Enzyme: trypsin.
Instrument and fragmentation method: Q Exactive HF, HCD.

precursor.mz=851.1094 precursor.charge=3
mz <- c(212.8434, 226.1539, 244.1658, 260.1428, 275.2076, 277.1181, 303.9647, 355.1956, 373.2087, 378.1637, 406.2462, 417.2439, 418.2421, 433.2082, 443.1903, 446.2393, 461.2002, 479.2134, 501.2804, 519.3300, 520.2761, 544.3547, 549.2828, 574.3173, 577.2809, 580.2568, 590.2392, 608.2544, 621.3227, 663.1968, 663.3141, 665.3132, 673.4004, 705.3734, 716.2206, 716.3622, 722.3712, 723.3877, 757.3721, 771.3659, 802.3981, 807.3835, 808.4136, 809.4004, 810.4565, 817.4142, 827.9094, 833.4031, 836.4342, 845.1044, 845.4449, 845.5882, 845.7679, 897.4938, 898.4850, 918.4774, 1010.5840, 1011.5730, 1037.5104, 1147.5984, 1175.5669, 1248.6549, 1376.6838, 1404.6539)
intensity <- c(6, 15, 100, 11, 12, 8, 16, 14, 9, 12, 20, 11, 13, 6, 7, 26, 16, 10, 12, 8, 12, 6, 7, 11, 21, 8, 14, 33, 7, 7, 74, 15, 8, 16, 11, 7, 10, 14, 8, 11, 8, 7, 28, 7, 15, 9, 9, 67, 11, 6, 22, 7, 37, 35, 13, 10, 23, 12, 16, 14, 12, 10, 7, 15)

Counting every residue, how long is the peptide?
21 residues.

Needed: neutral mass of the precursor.
Computed: 2550.306 Da. Method: (m/z − 1.00728) × 3.

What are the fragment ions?
544.3547	y4
673.4004	y5 +E
810.4565	y6 +H
897.4938	y7 +S
1010.5840	y8 +I
574.3173	y9^2 +H
722.3712	y18^3
1147.5984	y19^2 +E
716.3622	b6
817.4142	b7 +T
918.4774	b8 +T
1175.5669	b10 +QE
1404.6539	b12 +QT
771.3659	b13^2 +H
827.9094	b14^2 +I
808.4136	y13-18^2
1376.6838	a12
845.1044	precursor-18^3
845.4449	precursor-17^3
433.2082	internal MVTT

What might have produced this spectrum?
TREVMVTTQEQTHISHEQIRK
Posterior probability: 99%